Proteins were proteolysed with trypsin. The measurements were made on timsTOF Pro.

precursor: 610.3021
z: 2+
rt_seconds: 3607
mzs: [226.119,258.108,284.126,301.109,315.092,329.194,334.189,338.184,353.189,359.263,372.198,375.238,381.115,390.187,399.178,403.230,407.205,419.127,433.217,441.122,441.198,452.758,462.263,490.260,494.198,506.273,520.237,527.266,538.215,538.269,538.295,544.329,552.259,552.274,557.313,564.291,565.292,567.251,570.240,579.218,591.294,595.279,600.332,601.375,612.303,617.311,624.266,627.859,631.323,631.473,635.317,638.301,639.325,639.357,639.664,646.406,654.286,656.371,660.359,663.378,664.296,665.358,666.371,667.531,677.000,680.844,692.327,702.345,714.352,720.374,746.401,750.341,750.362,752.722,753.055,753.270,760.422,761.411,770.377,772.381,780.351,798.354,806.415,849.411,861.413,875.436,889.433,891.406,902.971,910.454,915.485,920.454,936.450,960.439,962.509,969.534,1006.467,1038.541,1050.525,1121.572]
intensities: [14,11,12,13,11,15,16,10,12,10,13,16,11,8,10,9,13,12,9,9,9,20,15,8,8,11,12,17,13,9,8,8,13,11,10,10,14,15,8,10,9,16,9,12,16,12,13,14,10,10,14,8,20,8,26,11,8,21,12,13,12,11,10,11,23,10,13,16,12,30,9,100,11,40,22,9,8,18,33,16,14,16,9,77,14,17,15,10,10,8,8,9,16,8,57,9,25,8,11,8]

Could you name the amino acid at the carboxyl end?
The residue is arginine (R).

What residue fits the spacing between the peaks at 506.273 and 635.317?
Gap 129.044: glutamate (E), residue mass 129.043.

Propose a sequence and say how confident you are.
EQIVDEVMTR (near certain, 99%)

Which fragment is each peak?
258.108: b(2) | 407.205: y(3) | 506.273: y(4) | 617.311: y(5)-H2O | 635.317: y(5) | 750.341: y(6) | 849.411: y(7)

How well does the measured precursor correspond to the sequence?
The error is -1.5 ppm relative to the theoretical m/z of 610.3030.

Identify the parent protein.
Flavohemoprotein (SPAC869.02c, Q9URY5), residues 365 to 374.

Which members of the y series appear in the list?
y3, y4, y5, y6 and y7.

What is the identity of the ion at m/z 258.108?
That's b(2) at m/z 258.108, in other words the first 2 residues (EQ), charge 1+.